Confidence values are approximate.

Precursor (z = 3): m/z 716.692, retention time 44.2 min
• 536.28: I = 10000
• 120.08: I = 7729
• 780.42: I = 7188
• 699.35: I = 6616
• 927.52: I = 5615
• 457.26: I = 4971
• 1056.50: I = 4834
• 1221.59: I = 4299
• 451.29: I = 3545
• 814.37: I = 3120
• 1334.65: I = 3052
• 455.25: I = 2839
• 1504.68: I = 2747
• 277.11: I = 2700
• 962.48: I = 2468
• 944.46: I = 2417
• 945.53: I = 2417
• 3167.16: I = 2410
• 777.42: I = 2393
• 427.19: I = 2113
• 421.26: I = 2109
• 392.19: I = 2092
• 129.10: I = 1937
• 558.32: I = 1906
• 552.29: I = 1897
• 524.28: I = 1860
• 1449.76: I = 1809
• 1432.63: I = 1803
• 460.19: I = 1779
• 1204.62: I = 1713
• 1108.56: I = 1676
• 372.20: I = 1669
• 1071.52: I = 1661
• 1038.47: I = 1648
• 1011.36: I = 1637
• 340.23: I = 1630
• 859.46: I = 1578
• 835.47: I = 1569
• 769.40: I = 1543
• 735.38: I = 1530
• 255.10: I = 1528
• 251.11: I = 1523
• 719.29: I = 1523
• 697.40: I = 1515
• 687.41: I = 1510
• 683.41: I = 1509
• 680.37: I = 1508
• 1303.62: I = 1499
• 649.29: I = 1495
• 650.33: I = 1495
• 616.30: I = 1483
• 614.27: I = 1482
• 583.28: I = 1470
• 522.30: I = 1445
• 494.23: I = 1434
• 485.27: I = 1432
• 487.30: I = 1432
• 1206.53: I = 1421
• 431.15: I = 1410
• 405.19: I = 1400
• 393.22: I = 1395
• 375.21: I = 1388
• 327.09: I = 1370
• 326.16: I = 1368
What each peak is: {"120.08": "imm F", "392.19": "internal LDY", "455.25": "b4", "536.28": "y4", "552.29": "internal YPKY", "680.37": "b6-NH3", "697.40": "b6", "699.35": "y5", "780.42": "b7-H2O", "814.37": "y6", "927.52": "b8-H2O", "945.53": "b8", "1038.47": "y8-H2O", "1056.50": "y8", "1204.62": "b10-NH3", "1221.59": "b10", "1334.65": "b11", "1449.76": "b12"}
Potential peptides:
#1 LINNLETFFELDYPKYE | 0.99
Formula: C102H146N20O31
Calculated monoisotopic mass: 2147.0463 Da
Matched intensity: 46%
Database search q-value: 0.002
Protein: Ceramide glucosyltransferase (UGCG, Q16739)
Location: 66-82
Organism: Homo sapiens
Precursor neutral mass: 2147.054 Da
Residues whose order the peaks leave open: L1-N4, L5-E6, T7-F8, P14-E17

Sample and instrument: Sample origin: Homo sapiens. Conditions of this sample: run type: fraction series; strain: IHW09093; material: HLA-homozygous B lymphoblastoid cells; medium: RPMI with 15% fetal bovine serum and sodium pyruvate; extract: HLA-DQ-bound peptides (SPVL3 antibody affinity eluate); fraction: RP-HPLC fraction 27. There was no protease digestion in this experiment. Spectrometer: TripleTOF 5600.